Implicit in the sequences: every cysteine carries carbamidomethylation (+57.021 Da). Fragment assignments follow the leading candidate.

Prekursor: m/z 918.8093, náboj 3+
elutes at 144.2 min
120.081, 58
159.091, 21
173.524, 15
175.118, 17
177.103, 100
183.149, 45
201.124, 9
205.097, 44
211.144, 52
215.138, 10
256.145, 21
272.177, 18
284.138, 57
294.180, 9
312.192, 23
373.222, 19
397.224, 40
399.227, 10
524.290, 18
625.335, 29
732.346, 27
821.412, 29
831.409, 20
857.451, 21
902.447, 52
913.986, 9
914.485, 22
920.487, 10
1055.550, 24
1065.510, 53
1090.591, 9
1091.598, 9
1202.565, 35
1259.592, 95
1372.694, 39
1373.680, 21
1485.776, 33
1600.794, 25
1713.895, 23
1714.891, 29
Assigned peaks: 175.118 y(1); 373.222 y(3); 732.346 y(6); 831.409 y(7); 902.447 y(8); 1065.510 y(9); 1202.565 y(10); 1259.592 y(11); 1372.694 y(12); 1485.776 y(13); 1600.794 y(14); 1713.895 y(15); 857.451 y(15)^2; 913.986 y(16)^2; 1055.550 y(18)^2; 205.097 b(2); 177.103 a(2); 183.149 internal PL-CO; 211.144 internal PL; 215.138 internal LT; 256.145 internal PW-CO; 284.138 internal PW; 294.180 internal PLT-H2O; 312.192 internal PLT; 397.224 internal PWI; 399.227 internal DLLG; 625.335 internal PWILD; 120.081 imm F; 159.091 imm W; 1714.891 y(15) isotope
Top candidate: GFEPLTPWILDLLGHYAVMNNPTR
Assignment confidence: very high
Modified residues: none
Elemental formula: C128H192N32O34S
Theoretical neutral mass: 2753.3999 Da
Error: +2.2 ppm
Explained intensity: 87%
Protein match: Interleukin enhancer-binding factor 2 (ILF2, Q12905)
Residues: 236-259
Species: Homo sapiens
Precursor neutral mass: 2753.406 Da
Order not fixed by the main ion series: G1-F2, E3-T6, P7-W8, M19-N21, P22-T23

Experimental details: The sample originates from Homo sapiens. Conditions of this sample: strain: HCA2-hTert; material: primary fibroblasts; genotype: ATG5 knockout; treatment: heavy SILAC labeling (13C6 Arg, 13C6 Lys); time: 0 days of labeling; medium: SILAC MEM with 15% dialyzed FBS; setting: confluent quiescent culture. The fragments were produced by HCD.